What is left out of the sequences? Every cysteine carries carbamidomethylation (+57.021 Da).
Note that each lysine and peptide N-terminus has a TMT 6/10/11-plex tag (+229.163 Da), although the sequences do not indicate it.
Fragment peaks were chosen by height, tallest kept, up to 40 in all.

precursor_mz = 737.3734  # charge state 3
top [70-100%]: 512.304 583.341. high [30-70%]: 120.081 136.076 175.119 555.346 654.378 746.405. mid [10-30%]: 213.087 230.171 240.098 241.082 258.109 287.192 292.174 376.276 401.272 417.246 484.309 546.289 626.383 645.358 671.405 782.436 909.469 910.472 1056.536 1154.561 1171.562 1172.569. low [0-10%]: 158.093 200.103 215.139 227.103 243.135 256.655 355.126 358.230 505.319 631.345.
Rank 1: GPQAAQEQDFYTVELER, probability 99%
Mods: only the fixed ones; Theoretical neutral mass: 2209.0854 Da; Precursor mass error: +5.9 ppm; Share of listed intensity explained: 85%; Cleavages seen: 13 of 16; Organism: Mus musculus
Fragment assignments:
m/z 120.081: immonium F
m/z 136.076: immonium Y
m/z 158.093: y1-NH3
m/z 175.119: y1
m/z 200.103: QA internal
m/z 215.139: EL-CO internal
m/z 230.171: intact tag
m/z 240.098: QE-H2O internal
m/z 243.135: EL internal
m/z 258.109: QE internal
m/z 287.192: b1
m/z 417.246: y3
m/z 484.309: a3
m/z 512.304: b3
m/z 546.289: y4
m/z 555.346: a4
m/z 583.341: b4
m/z 626.383: a5
m/z 645.358: y5
m/z 654.378: b5
m/z 746.405: y6
m/z 782.436: b6
m/z 909.469: y7
m/z 910.472: y7 isotope
m/z 1056.536: y8
m/z 1154.561: b9
m/z 1171.562: y9
m/z 1172.569: y9 isotope

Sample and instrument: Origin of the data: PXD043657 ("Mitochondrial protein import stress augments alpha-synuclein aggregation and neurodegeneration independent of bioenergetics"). Species of origin: Mus musculus. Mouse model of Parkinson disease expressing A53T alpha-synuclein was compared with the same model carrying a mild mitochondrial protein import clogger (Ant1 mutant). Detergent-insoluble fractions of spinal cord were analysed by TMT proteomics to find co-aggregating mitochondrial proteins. The sample: material: spinal cord, Triton X-100 insoluble fraction; extract: 0.5% Triton X-100 insoluble fraction. Proteolysis: trypsin. What were the spectra measured on? Orbitrap Fusion Lumos.